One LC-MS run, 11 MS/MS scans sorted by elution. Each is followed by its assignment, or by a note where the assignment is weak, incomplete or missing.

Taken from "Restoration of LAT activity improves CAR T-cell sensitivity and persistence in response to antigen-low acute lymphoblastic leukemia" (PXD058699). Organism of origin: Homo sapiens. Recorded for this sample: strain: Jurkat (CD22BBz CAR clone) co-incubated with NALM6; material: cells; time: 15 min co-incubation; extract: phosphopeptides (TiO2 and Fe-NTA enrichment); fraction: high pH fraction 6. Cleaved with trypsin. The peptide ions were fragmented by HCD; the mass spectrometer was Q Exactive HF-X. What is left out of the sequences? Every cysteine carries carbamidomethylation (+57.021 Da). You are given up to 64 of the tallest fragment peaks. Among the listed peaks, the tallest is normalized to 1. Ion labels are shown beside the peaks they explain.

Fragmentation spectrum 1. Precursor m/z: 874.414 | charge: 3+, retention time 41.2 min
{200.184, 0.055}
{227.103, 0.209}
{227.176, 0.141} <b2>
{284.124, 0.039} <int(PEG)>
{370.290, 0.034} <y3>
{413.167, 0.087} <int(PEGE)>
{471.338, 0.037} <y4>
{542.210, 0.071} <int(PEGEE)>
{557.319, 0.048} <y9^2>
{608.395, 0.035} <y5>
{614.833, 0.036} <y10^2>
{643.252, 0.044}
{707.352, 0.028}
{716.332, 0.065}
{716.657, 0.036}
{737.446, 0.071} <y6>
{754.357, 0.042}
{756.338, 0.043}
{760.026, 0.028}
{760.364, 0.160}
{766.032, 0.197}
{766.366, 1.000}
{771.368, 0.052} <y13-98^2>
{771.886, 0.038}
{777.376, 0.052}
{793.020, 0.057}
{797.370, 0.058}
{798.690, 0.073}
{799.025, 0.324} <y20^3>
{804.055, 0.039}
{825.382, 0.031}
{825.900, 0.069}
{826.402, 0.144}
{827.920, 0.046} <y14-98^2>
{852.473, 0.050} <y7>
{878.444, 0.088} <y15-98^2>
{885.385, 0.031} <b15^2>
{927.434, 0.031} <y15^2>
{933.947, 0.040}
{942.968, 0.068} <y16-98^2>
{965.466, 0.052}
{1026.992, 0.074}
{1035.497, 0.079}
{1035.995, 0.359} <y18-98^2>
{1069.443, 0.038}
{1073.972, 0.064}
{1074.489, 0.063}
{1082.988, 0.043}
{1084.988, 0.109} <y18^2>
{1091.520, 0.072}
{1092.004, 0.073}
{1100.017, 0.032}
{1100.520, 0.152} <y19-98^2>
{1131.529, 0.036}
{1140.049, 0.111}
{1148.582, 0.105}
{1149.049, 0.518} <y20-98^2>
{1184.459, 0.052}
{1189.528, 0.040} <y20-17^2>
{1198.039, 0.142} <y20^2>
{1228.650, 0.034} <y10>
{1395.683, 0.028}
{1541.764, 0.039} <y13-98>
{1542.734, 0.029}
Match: LLPEGEETLES[Phospho]DDEK[Label:2H(4)]DEHTSK[Label:2H(4)]K[Label:2H(4)]
Chance of being right: 95%
Elemental formula: C105H158[2H]12N27O48P; Theoretical neutral mass: 2620.2182 Da; Bonds covered: 10 of 21; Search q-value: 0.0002

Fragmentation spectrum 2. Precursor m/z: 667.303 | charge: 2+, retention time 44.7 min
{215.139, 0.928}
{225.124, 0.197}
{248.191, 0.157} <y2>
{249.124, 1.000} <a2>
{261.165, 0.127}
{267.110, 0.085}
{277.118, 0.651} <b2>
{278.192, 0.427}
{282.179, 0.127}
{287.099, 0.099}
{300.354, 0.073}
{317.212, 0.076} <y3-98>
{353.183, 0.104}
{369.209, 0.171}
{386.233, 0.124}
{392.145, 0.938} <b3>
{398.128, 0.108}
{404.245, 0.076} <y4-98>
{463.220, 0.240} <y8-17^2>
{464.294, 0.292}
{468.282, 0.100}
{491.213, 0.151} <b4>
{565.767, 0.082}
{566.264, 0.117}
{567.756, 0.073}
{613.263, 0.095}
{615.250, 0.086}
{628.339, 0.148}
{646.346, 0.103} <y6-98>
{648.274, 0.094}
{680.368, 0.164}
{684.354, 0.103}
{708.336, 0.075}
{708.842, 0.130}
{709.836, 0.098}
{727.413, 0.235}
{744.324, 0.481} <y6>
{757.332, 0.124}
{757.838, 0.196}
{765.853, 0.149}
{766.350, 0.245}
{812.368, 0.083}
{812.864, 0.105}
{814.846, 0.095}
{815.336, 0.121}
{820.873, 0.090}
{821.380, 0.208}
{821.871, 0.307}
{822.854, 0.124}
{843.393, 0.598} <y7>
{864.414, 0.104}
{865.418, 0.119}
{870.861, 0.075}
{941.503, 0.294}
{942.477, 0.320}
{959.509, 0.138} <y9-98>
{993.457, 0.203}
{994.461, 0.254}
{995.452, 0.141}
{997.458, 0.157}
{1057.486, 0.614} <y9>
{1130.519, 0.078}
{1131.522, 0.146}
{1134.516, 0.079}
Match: FEDVVNQSS[Phospho]PK[Label:2H(4)]
Chance of being right: 90%
Not ruled out: FEDVVNQS[Phospho]SPK[Label:2H(4)] 5%
The doubt is over which residue is modified.
Elemental formula: C54H81[2H]4N14O23P; Theoretical neutral mass: 1332.5901 Da; Bonds covered: 5 of 10; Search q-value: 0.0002

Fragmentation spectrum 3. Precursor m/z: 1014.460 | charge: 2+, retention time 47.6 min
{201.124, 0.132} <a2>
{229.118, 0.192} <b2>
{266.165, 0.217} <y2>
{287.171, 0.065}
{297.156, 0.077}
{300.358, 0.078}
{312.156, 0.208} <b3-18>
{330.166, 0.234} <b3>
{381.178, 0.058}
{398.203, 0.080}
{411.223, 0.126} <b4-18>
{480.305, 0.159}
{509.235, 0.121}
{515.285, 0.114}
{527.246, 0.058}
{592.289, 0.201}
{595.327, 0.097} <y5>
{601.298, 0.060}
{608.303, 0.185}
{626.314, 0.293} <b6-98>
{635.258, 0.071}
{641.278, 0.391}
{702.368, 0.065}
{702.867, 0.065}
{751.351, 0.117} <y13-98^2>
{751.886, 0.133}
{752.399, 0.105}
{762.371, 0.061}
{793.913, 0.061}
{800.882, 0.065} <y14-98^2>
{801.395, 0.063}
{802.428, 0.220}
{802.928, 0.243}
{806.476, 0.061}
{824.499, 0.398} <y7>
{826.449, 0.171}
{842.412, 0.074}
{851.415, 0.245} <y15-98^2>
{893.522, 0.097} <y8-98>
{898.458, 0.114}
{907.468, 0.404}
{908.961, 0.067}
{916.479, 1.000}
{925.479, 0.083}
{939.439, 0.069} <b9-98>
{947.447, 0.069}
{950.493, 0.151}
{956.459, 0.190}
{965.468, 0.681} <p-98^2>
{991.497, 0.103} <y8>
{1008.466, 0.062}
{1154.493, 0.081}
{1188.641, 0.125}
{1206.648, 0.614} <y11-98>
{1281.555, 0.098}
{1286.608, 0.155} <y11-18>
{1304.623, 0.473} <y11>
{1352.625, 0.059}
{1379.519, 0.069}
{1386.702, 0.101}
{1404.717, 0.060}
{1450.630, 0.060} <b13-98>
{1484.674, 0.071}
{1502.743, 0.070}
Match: VETVS[Phospho]QPSES[Phospho]PK[Label:2H(4)]DTIDK[Label:2H(4)]
Chance of being right: 99%
Elemental formula: C78H124[2H]8N20O38P2; Theoretical neutral mass: 2026.8989 Da; Bonds covered: 7 of 16; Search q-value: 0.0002

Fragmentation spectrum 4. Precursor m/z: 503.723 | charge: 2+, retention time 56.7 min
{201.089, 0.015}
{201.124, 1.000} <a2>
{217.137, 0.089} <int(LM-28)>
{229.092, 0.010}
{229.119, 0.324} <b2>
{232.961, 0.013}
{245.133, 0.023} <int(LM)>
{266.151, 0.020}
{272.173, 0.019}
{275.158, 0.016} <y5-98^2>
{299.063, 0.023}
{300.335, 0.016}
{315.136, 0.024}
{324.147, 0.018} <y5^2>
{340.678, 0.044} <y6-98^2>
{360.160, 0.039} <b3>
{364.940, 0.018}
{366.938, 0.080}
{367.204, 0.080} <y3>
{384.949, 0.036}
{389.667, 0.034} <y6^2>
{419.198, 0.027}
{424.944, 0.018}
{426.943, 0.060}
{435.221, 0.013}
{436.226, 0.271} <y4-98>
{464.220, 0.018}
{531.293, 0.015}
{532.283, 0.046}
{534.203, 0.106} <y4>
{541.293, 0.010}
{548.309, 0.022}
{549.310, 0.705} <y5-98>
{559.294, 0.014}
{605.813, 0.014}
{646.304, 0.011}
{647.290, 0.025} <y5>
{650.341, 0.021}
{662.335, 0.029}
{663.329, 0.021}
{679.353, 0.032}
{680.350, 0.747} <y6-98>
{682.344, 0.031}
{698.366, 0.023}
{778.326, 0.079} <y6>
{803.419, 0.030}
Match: DLMLS[Phospho]GER[Label:13C(6)]
Chance of being right: 98%
Elemental formula: C31[13C]6H66N11O17PS; Theoretical neutral mass: 1005.4298 Da; Bonds covered: 4 of 7; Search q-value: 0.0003

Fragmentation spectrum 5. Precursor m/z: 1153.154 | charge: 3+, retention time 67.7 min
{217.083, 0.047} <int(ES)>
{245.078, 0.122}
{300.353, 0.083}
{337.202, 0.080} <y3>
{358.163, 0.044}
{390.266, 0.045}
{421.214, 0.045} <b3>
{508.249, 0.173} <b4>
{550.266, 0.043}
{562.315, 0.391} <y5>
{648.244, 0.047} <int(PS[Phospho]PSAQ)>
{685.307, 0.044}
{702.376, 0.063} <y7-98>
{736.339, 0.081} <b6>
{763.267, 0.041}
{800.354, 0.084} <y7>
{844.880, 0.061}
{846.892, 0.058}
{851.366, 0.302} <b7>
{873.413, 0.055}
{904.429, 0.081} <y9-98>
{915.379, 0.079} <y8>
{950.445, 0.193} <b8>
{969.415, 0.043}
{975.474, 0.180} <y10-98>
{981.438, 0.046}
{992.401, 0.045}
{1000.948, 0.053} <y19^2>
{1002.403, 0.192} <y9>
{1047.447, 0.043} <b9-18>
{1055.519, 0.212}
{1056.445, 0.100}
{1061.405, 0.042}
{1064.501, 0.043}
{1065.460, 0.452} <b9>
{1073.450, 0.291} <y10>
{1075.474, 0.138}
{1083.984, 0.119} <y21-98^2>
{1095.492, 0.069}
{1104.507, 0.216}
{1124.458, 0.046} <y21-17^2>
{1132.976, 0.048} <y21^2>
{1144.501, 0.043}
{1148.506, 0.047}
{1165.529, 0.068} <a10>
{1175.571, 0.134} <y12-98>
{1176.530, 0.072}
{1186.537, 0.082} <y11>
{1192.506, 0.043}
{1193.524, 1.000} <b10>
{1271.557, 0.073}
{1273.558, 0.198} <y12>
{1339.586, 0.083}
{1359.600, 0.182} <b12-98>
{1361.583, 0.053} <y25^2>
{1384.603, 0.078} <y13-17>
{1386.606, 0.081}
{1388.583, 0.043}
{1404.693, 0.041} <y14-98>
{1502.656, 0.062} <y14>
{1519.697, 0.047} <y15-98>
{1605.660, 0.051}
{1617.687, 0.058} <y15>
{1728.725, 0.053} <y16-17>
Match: R[Label:13C(6)]EESPMDVDQPS[Phospho]PSAQDTQSIASDGT[Phospho]PQGEK[Label:2H(4)]
Chance of being right: 90%
Not ruled out: R[Label:13C(6)]EESPMDVDQPSPS[Phospho]AQDTQSIASDGT[Phospho]PQGEK[Label:2H(4)] 5%
The doubt is over which residue is modified.
Elemental formula: C126[13C]6H209[2H]4N39O63P2S; Theoretical neutral mass: 3456.4311 Da; Bonds covered: 18 of 30; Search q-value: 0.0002

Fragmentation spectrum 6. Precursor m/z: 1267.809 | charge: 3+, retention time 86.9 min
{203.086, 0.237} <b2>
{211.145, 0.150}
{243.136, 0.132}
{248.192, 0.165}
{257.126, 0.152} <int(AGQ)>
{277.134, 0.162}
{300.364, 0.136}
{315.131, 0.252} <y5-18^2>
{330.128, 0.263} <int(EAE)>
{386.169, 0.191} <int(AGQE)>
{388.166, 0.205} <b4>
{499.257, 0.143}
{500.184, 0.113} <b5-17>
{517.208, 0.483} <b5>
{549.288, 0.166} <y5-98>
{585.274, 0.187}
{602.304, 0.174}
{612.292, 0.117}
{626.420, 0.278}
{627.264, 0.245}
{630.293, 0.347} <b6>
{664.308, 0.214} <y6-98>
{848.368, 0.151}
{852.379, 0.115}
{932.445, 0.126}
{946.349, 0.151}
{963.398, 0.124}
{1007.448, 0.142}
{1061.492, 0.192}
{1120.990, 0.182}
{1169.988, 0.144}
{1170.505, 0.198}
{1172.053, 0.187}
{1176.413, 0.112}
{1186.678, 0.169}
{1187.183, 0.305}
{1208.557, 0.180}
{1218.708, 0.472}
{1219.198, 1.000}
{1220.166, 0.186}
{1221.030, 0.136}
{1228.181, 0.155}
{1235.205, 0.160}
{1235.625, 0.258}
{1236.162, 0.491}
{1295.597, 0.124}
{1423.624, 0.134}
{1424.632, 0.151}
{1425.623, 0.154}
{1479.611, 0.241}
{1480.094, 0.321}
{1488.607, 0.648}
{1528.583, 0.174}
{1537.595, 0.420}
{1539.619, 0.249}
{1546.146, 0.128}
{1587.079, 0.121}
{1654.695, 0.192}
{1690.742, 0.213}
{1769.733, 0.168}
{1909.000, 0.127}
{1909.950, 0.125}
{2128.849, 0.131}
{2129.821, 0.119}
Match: MAGQEIPEEGR[Label:13C(6)]EVEEFSEDDDEDDS[Phospho]DDS[Phospho]EAEK[Label:2H(4)]
Chance of being right: 75%
Not ruled out: MAGQEIPEEGR[Label:13C(6)]EVEEFS[Phospho]EDDDEDDSDDS[Phospho]EAEK[Label:2H(4)] 15%
The doubt is over which residue is modified.

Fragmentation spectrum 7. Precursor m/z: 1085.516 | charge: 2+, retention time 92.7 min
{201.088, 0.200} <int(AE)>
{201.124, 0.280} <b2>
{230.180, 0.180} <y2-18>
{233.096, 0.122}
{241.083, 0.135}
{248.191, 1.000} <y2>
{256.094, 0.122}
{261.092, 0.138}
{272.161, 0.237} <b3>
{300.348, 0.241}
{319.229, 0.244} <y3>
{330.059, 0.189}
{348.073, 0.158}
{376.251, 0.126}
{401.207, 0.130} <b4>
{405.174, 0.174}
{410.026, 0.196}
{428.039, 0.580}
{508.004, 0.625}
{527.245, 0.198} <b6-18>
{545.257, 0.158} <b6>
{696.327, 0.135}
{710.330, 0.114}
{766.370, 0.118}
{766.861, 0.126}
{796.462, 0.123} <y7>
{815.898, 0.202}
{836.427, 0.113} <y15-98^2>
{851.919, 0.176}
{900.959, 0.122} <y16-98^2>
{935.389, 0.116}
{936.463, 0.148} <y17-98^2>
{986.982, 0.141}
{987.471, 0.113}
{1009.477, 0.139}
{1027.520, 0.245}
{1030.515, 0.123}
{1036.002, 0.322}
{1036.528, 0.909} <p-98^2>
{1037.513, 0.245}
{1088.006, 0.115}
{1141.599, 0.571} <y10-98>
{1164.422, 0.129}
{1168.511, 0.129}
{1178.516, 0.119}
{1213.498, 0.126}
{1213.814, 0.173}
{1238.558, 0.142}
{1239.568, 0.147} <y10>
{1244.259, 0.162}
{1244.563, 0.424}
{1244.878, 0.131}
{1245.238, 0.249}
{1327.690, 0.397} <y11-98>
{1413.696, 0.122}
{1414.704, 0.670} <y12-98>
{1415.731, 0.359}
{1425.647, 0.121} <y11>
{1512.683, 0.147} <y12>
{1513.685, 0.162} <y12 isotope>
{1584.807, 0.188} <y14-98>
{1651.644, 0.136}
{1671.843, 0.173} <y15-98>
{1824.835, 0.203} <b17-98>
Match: SLAESGLSWFS[Phospho]ESEEK[Label:2H(4)]APK[Label:2H(4)]
Chance of being right: 75%
Not ruled out: SLAESGLSWFSES[Phospho]EEK[Label:2H(4)]APK[Label:2H(4)] 25%
The doubt is over which residue is modified.

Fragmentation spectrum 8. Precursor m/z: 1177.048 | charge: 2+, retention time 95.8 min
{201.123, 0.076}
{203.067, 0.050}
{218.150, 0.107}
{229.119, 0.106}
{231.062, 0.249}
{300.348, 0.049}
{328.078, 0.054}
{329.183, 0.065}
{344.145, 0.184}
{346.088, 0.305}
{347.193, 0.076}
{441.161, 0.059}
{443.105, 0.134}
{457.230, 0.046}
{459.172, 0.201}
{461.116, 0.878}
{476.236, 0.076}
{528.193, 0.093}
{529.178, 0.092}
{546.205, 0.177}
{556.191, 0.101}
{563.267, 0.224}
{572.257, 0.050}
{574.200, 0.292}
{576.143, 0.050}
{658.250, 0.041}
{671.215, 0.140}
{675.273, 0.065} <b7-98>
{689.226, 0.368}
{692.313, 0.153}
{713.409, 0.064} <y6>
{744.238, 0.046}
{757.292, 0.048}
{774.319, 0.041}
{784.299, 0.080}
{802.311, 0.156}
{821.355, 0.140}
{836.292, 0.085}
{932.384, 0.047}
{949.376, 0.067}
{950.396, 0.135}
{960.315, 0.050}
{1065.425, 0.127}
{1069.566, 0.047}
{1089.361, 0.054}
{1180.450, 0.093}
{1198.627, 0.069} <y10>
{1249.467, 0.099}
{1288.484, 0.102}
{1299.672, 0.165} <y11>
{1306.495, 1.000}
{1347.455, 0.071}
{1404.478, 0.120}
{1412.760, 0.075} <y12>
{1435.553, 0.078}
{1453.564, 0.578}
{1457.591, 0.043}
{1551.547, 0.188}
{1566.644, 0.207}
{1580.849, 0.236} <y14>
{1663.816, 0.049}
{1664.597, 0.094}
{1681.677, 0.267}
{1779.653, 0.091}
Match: EAGGNYT[Phospho]PALTEQEVYAQVAR[Label:13C(6)]
Chance of being right: 80%
Not ruled out: EAGGNY[Phospho]TPALTEQEVYAQVAR[Label:13C(6)] 5%
The doubt is over which residue is modified.

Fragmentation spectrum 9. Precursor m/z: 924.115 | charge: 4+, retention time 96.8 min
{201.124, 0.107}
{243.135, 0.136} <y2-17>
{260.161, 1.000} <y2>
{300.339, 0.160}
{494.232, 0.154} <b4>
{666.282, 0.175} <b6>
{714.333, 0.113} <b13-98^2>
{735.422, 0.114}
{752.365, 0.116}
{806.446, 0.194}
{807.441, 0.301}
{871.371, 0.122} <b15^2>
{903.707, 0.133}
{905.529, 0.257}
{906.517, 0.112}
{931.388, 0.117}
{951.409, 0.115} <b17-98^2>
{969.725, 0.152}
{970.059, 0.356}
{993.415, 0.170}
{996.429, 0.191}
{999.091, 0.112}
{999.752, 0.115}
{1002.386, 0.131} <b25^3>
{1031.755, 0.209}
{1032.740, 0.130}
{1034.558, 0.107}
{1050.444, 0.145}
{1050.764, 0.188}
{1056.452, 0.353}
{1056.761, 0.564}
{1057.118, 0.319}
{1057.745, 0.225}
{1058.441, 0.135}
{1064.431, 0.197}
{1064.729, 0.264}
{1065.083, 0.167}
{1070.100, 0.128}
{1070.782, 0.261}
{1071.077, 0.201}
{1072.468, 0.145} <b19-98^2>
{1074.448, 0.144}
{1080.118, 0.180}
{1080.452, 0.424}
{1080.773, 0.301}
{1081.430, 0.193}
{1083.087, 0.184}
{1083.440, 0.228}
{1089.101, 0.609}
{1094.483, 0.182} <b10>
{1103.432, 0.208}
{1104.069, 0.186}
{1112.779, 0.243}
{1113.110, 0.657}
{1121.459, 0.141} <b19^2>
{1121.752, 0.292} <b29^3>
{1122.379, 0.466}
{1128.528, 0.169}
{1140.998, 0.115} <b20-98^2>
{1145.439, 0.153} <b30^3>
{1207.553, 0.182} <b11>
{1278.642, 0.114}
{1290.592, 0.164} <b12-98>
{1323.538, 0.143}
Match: TR[Label:13C(6)]DDGDEEGLLT[Phospho]HSEEELEHS[Phospho]QDTDADDGALQ
Chance of being right: 40%
Not ruled out: TR[Label:13C(6)]DDGDEEGLLT[Phospho]HSEEELEHSQDT[Phospho]DADDGALQ 40%
The doubt is over which residue is modified.

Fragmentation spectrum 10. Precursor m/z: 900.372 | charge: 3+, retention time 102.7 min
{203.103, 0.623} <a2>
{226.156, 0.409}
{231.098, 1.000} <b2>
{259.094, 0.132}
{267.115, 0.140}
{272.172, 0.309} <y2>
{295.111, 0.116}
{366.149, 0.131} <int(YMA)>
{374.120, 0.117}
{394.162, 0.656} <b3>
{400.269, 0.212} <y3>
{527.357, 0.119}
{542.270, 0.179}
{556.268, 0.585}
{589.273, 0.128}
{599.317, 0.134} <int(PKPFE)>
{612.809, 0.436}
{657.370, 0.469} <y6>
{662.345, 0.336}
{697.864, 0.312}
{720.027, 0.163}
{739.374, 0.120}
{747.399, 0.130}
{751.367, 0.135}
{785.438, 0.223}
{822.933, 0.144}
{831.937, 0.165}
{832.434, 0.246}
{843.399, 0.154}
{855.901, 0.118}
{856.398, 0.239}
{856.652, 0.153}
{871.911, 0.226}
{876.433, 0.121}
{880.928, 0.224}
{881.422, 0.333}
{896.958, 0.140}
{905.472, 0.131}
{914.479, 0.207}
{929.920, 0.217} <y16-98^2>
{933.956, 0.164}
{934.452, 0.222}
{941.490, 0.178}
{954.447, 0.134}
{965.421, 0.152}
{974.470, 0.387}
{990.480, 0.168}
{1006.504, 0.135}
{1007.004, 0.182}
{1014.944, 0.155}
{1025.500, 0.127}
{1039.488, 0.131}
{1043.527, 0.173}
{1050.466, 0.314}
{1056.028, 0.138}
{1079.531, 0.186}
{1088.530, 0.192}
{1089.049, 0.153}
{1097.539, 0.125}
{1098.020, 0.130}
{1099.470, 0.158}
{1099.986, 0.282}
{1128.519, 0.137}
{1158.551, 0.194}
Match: TEYMAFPKPFES[Phospho]S[Phospho]S[Phospho]SIGAEKPR
Chance of being right: 10%
Not ruled out: TEYMAFPKPFES[Phospho]S[Phospho]SS[Phospho]IGAEKPR 5%; TEYMAFPKPFESS[Phospho]S[Phospho]S[Phospho]IGAEKPR 5%; TEYMAFPKPFES[Phospho]SS[Phospho]S[Phospho]IGAEKPR 5%
The doubt is over which residue is modified.

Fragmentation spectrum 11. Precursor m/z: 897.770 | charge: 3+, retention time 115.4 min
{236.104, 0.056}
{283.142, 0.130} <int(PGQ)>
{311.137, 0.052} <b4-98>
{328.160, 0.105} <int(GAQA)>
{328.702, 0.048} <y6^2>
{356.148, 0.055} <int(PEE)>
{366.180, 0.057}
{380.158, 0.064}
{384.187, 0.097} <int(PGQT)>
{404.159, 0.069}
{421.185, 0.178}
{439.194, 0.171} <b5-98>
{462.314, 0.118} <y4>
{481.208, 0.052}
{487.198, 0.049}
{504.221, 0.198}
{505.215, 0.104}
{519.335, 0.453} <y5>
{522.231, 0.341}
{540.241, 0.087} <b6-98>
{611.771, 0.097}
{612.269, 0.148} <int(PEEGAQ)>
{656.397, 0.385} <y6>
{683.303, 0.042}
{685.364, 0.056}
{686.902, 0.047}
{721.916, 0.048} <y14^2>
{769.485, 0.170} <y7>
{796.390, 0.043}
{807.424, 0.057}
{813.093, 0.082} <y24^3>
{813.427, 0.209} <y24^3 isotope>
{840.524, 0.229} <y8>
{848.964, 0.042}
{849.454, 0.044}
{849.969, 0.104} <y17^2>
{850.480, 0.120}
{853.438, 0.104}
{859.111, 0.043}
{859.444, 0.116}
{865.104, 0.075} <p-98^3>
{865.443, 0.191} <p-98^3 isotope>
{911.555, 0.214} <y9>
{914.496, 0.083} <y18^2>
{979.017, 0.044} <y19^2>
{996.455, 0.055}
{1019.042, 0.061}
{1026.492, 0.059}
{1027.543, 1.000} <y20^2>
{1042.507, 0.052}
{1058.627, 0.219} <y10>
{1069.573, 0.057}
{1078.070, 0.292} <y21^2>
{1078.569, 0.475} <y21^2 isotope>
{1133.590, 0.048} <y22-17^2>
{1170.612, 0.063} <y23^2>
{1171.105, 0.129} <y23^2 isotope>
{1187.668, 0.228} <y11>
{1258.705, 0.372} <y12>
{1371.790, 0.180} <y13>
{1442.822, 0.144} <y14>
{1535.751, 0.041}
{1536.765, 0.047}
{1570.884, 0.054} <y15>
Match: SS[Phospho]PGQTPEEGAQALAEFAALHGPALR[Label:13C(6)]
Chance of being right: 85%
Not ruled out: S[Phospho]SPGQTPEEGAQALAEFAALHGPALR[Label:13C(6)] 15%
The doubt is over which residue is modified.
Elemental formula: C107[13C]6H178N33O41P; Theoretical neutral mass: 2690.2797 Da; Bonds covered: 19 of 25